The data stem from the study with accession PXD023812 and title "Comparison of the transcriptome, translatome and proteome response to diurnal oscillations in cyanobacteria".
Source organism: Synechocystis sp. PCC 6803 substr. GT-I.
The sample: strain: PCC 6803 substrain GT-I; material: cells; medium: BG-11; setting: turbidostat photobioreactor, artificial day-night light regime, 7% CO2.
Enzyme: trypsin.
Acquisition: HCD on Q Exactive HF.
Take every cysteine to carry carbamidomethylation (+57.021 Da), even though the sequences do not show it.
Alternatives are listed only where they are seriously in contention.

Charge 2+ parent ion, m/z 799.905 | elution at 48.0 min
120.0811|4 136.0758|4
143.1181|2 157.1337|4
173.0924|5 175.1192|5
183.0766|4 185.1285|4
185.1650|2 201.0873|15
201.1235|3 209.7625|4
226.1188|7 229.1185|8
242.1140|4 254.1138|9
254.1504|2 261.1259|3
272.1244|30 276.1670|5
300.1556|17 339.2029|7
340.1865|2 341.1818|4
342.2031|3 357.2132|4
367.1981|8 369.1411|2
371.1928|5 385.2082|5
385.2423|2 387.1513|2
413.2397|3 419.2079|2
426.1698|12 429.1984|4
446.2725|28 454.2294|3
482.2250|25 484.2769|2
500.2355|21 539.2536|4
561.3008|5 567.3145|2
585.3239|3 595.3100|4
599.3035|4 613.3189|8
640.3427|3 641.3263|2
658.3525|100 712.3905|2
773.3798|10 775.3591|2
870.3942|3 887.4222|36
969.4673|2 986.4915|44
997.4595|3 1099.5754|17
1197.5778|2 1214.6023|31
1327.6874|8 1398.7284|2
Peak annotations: y1 at 175.1192, y2 at 276.1670, y4 at 446.2725, y5 at 561.3008, y6 at 658.3525, y7 at 773.3798, y8 at 887.4222, y9 at 986.4915, y10 at 1099.5754, y11 at 1214.6023, y12 at 1327.6874, y13 at 1398.7284, b2 at 201.0873, b3 at 272.1244, b4 at 385.2082, b5 at 500.2355, b6 at 613.3189, b7 at 712.3905, y6-H2O at 640.3427, y6-NH3 at 641.3263, y8-NH3 at 870.3942, y9-NH3 at 969.4673, y11-NH3 at 1197.5778, b2-H2O at 183.0766, b3-H2O at 254.1138, b4-H2O at 367.1981, b5-H2O at 482.2250, b6-H2O at 595.3100, a2 at 173.0924, a4 at 357.2132, a6 at 585.3239, internal AL-CO at 157.1337, internal AL at 185.1285, internal LD-CO at 201.1235, internal LD at 229.1185, internal ALD at 300.1556, internal LDI at 342.2031, internal AALD at 371.1928, internal ALDI at 413.2397
Proposed peptide: EAALDIVNDPN(+0.98)GITR, probability 0.99
Modified residues: deamidation on N11
Chemical formula: C67H111N19O26
Cleavages seen: 12 of 14
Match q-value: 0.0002
From protein: C-phycocyanin beta subunit (cpcB, Q54714)
Position in protein: 136-150
Protein's organism: Synechocystis sp.
Order taken from the database: E1-A2, G12-I13